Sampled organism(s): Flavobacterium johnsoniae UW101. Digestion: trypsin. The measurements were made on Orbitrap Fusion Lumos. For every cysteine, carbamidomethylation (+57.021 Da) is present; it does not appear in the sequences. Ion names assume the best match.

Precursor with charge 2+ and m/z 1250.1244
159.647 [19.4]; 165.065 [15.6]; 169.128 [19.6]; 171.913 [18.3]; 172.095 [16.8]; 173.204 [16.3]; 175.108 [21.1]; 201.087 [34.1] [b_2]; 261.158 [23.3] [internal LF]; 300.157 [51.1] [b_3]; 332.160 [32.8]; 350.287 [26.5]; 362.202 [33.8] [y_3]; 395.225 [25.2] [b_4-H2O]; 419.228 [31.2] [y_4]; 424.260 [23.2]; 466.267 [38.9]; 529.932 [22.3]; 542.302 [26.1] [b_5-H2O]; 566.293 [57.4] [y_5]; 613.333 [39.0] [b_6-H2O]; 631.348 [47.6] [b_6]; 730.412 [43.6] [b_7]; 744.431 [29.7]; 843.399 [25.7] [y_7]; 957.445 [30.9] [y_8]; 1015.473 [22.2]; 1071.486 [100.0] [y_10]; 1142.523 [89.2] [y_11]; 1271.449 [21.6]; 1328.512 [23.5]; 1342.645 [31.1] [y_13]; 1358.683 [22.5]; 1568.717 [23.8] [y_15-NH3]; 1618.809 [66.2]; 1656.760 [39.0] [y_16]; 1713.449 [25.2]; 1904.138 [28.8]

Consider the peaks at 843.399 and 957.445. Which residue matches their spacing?
Here the gap is 114.046, a match for asparagine (N) with its residue mass of 114.043.

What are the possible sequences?
EAVLFAVLANETVAGGNYNFGSQK, near certain, 99%